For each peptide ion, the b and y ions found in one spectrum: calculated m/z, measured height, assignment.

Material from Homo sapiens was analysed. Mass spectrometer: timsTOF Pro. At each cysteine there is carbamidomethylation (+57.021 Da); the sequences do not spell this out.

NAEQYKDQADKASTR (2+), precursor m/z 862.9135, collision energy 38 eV
> 276.167 0.765 y2;
> 434.236 0.559 y4;
> 443.188 0.721 b4;
> 562.331 0.897 y5;
> 606.252 0.191 b5;
> 677.358 0.926 y6;
> 734.347 0.177 b6;
> 748.395 0.956 y7;
> 849.374 0.162 b7;
> 876.453 0.353 y8;
> 991.480 1.000 y9;
> 1119.575 0.177 y10;
> 1163.496 0.603 b10;
> 1410.697 0.309 y12

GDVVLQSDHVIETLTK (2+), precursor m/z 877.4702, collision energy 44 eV
> 248.160 0.339 y2;
> 272.124 0.714 b3;
> 361.245 0.263 y3;
> 371.193 1.000 b4;
> 462.292 0.219 y4;
> 484.277 0.411 b5;
> 591.335 0.254 y5;
> 612.335 0.353 b6;
> 699.367 0.308 b7;
> 704.419 0.214 y6;
> 803.487 0.245 y7;
> 940.546 0.254 y8;
> 951.453 0.201 b9;
> 1050.521 0.134 b10;
> 1055.573 0.152 y9;
> 1142.605 0.254 y10;
> 1163.605 0.219 b11;
> 1270.664 0.094 y11;
> 1383.748 0.107 y12;
> 1393.696 0.219 b13;
> 1506.780 0.103 b14

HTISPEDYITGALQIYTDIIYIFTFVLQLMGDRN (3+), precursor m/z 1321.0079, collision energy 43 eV
> 289.162 0.325 y2;
> 404.189 0.690 y3;
> 461.210 0.460 y4;
> 528.753 0.286 b9²⁺;
> 592.251 0.206 y5;
> 699.849 0.556 b13²⁺;
> 705.335 0.357 y6;
> 833.393 0.159 y7;
> 946.477 0.079 y8;
> 1009.989 0.540 b18²⁺;
> 1056.500 0.087 b9;
> 1066.531 1.000 b19²⁺;
> 1123.073 0.468 b20²⁺;
> 1192.614 0.730 y10;
> 1204.605 0.198 b21²⁺;
> 1214.569 0.373 b11;
> 1261.147 0.310 b22²⁺;
> 1285.606 0.325 b12;
> 1385.205 0.278 b24²⁺;
> 1398.690 0.357 b13

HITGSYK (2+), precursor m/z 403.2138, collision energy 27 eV
> 251.150 0.551 b2;
> 310.176 0.405 y2;
> 397.208 0.461 y3;
> 409.219 0.315 b4;
> 454.230 1.000 y4;
> 496.251 0.449 b5;
> 555.277 0.809 y5;
> 668.361 0.921 y6

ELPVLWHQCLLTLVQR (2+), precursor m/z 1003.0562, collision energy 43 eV
> 303.178 0.423 y2;
> 340.187 0.154 b3;
> 402.246 0.256 y3;
> 439.255 0.603 b4;
> 515.330 0.615 y4;
> 552.339 0.564 b5;
> 616.378 0.141 y5;
> 729.462 0.167 y6;
> 738.419 0.577 b6;
> 842.546 0.141 y7;
> 875.477 0.282 b7;
> 1002.576 0.141 y8;
> 1003.536 1.000 b8;
> 1130.635 0.128 y9;
> 1267.694 0.154 y10;
> 1276.651 0.308 b10;
> 1566.857 0.308 y12

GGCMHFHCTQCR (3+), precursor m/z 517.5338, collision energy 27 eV
> 275.081 0.693 b3;
> 362.647 1.000 y5²⁺;
> 414.157 0.419 b7²⁺;
> 431.176 0.903 y6²⁺;
> 463.208 0.742 y3;
> 494.173 0.436 b8²⁺;
> 564.256 0.742 y4;
> 573.240 0.355 y8²⁺;
> 638.760 0.952 y9²⁺;
> 690.249 0.903 b6;
> 718.776 0.177 y10²⁺;
> 724.286 0.919 y5;
> 861.345 0.758 y6

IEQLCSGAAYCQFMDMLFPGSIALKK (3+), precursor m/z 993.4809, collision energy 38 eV
> 371.193 0.656 b3;
> 388.292 0.646 y3;
> 459.329 0.104 y4;
> 480.797 0.698 y9²⁺;
> 484.277 1.000 b4;
> 644.307 0.427 b5;
> 716.466 0.240 y7;
> 725.893 0.625 y13²⁺;
> 731.339 0.354 b6;
> 788.361 0.385 b7;
> 799.428 0.646 y14²⁺;
> 813.519 0.865 y8;
> 859.398 0.260 b8;
> 863.457 0.250 y15²⁺;
> 930.435 0.146 b9;
> 943.472 0.740 y16²⁺;
> 960.588 0.875 y9;
> 1025.004 0.719 y17²⁺;
> 1060.522 0.802 y18²⁺;
> 1073.672 0.208 y10;
> 1096.041 0.260 y19²⁺;
> 1124.552 0.896 y20²⁺;
> 1168.068 0.573 y21²⁺;
> 1248.083 0.458 y22²⁺;
> 1253.529 0.469 b11;
> 1304.625 0.146 y23²⁺;
> 1368.654 0.542 y24²⁺

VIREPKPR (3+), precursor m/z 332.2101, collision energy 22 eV
> 249.163 0.526 y4²⁺;
> 272.172 0.461 y2;
> 369.261 1.000 b3;
> 391.735 0.628 y6²⁺;
> 400.267 0.154 y3;
> 448.277 0.949 y7²⁺;
> 497.319 1.000 y4;
> 498.303 0.705 b4;
> 626.362 0.744 y5

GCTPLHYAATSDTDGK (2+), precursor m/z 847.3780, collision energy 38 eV
> 319.161 0.632 y3;
> 420.209 0.607 y4;
> 529.244 0.299 b5;
> 535.236 0.376 y5;
> 622.268 0.231 y6;
> 666.303 0.179 b6;
> 723.316 0.094 y7;
> 794.353 1.000 y8;
> 829.366 0.179 b7;
> 865.390 0.094 y9;
> 900.403 0.385 b8;
> 1028.453 0.410 y10;
> 1165.512 0.607 y11;
> 1274.547 0.085 b12

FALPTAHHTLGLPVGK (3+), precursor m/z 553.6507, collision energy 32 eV
> 204.134 0.160 y2;
> 219.113 0.084 b2;
> 303.203 0.285 y3;
> 332.197 0.057 b3;
> 400.255 1.000 y4;
> 488.754 0.079 b9²⁺;
> 513.340 0.318 y5;
> 529.809 0.122 y10²⁺;
> 530.297 0.130 b5;
> 565.327 0.166 y11²⁺;
> 570.361 0.155 y6;
> 573.806 0.114 b11²⁺;
> 601.334 0.027 b6;
> 615.851 0.144 y12²⁺;
> 630.348 0.130 b12²⁺;
> 664.378 0.079 y13²⁺;
> 683.445 0.234 y7;
> 720.920 0.117 y14²⁺;
> 756.438 0.152 y15²⁺;
> 756.920 0.160 b15²⁺;
> 784.493 0.370 y8;
> 921.552 0.120 y9;
> 1146.605 0.062 b11;
> 1327.748 0.084 y13

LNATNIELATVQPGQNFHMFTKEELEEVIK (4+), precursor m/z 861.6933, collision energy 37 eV
> 228.134 0.128 b2;
> 260.197 0.427 y2;
> 299.171 0.402 b3;
> 309.179 0.188 y5²⁺;
> 359.265 0.675 y3;
> 400.219 0.094 b4;
> 488.308 0.539 y4;
> 514.262 0.222 b5;
> 609.335 0.342 y10²⁺;
> 617.350 0.641 y5;
> 627.346 0.316 b6;
> 682.869 0.530 y11²⁺;
> 730.435 0.419 y6;
> 756.389 0.376 b7;
> 859.477 0.239 y7;
> 869.473 0.581 b8;
> 940.510 0.376 b9;
> 947.474 0.188 y15²⁺;
> 988.520 0.291 y8;
> 1011.504 0.103 y16²⁺;
> 1040.014 0.094 y17²⁺;
> 1040.518 0.085 b19²⁺;
> 1041.557 0.342 b10;
> 1088.541 1.000 y18²⁺;
> 1140.626 0.103 b11;
> 1152.570 0.521 y19²⁺;
> 1202.104 0.265 y20²⁺;
> 1217.662 0.419 y10;
> 1252.628 0.103 y21²⁺;
> 1288.147 0.256 y22²⁺;
> 1409.210 0.256 y24²⁺